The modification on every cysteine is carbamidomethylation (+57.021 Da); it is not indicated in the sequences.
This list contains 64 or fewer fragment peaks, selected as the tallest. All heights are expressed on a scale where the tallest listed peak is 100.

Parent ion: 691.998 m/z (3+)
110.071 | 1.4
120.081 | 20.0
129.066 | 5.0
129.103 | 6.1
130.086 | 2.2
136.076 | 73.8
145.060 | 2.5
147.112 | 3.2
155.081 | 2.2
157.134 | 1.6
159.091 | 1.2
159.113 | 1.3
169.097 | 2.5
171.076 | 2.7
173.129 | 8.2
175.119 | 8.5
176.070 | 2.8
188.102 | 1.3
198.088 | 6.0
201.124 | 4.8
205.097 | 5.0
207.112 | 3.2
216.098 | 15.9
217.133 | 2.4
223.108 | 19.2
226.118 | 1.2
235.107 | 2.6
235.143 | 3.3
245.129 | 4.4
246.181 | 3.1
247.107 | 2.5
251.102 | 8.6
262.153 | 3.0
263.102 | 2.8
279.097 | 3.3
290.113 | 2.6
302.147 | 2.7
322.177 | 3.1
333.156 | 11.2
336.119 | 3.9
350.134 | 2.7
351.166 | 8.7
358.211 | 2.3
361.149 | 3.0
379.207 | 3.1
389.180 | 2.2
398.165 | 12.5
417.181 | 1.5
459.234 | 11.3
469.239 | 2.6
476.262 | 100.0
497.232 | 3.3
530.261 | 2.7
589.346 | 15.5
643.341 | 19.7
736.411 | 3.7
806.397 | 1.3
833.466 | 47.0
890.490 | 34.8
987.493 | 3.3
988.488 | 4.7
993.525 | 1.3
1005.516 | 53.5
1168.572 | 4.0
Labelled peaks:
147.11	y_1 +K
246.18	y_2 +V
643.34	y_6
322.18	y_6²⁺
806.40	y_7 +Y
129.10	y_1-H2O
130.09	y_1-NH3
245.13	b_2-H2O
235.14	a_2
350.13	SFD internal
398.17	PAND internal
497.23	PANDV internal
120.08	F immonium
136.08	Y immonium
Putative peptide: VYNNLDISFDSYPANDVK (possible)
Observed mass: 2072.972 Da

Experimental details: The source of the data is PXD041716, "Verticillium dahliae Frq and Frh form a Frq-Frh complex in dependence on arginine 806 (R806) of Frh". Sampled organism(s): Verticillium dahliae JR2. Conditions of this sample: strain: JR2; material: mycelium; medium: simulated xylem medium; time: 2 days; extract: GFP pull-down eluate. Protein digestion was performed with trypsin. The mass spectrometer used for acquisition was Q Exactive HF. Fragment m/z values are singly charged equivalents where a charge could be assigned, and as recorded otherwise.